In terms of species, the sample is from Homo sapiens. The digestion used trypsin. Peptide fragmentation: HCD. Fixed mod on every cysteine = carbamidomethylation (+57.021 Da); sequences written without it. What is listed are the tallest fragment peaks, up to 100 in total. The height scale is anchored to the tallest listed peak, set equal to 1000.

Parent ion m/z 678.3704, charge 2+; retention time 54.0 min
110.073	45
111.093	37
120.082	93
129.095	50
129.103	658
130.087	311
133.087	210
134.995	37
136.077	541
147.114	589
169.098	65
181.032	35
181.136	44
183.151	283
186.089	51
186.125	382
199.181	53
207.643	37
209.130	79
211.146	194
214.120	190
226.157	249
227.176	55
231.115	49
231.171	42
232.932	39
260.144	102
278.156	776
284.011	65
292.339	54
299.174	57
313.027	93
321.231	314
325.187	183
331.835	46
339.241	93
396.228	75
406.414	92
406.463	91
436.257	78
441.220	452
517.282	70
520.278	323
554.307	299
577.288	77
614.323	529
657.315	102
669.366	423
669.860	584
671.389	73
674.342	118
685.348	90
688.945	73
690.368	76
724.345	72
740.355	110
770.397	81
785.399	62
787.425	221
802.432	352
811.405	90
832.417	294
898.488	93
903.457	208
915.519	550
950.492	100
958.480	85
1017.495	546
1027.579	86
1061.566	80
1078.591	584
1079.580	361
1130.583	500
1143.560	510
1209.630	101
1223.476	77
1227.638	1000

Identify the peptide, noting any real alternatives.
KPLNAFMLYMK
Probability: 0.99

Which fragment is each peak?
147.114 -> y1, 278.156 -> y2, 441.220 -> y3, 554.307 -> y4, 685.348 -> y5, 832.417 -> y6, 903.457 -> y7, 1017.495 -> y8, 1130.583 -> y9, 1227.638 -> y10, 614.323 -> y10^2, 226.157 -> b2, 339.241 -> b3, 671.389 -> b6, 802.432 -> b7, 915.519 -> b8, 1078.591 -> b9, 1209.630 -> b10, 129.103 -> y1-H2O, 130.087 -> y1-NH3, 260.144 -> y2-H2O, 209.130 -> b2-NH3, 321.231 -> b3-H2O, 436.257 -> b4-NH3, 785.399 -> b7-NH3, 898.488 -> b8-NH3, 1061.566 -> b9-NH3, 669.366 -> parent-H2O^2, 669.860 -> parent-NH3^2, 183.151 -> internal-PL-CO, 186.089 -> internal-NA, 211.146 -> internal-PL, 299.174 -> internal-LNA, 325.187 -> internal-PLN, 396.228 -> internal-PLNA, 674.342 -> internal-PLNAFM, 120.082 -> immonium F, 136.077 -> immonium Y

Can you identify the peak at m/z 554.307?
Peak m/z 554.307 -> y4: the last 4 residues (LYMK), charge 1+.